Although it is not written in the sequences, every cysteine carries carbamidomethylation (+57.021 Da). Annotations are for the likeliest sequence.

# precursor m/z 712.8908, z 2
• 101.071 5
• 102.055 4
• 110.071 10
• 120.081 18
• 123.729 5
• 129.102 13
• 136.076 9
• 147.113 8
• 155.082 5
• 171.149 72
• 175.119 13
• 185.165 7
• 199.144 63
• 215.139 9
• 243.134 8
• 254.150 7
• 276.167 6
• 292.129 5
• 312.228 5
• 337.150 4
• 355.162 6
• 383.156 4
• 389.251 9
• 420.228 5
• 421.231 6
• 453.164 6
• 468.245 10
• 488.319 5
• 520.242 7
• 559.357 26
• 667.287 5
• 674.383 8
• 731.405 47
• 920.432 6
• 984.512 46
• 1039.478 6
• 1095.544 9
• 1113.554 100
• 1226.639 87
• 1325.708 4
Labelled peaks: 175.119 y1; 276.167 y2; 389.251 y3; 488.319 y4; 559.357 y5; 674.383 y6; 731.405 y7; 984.512 y10; 1113.554 y11; 1226.639 y12; 1325.708 y13; 199.144 b2; 312.228 b3; 1095.544 y11-H2O; 171.149 a2; 215.139 int(LT); 243.134 int(IE); 383.156 int(ED(-h2o)GV); 102.055 immonium E
Assignment: VVIED(-h2o)GVGDAVLTR - 85%
PTMs: dehydration on D5; Formula: C62H105N17O21; Monoisotopic mass: 1423.7671 Da; Precursor mass error: -0.0 ppm; Bonds covered: 11 of 13; Source protein: Complement C3 (C3, P01027); Position in protein: 292-305; Organism: Mus musculus; Residues whose order the peaks leave open: D5-V7

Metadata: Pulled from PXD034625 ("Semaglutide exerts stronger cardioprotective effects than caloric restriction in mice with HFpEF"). Derived from Mus musculus. The sample: material: blood plasma. Digestion enzyme: trypsin. The experiment used HCD for fragmentation.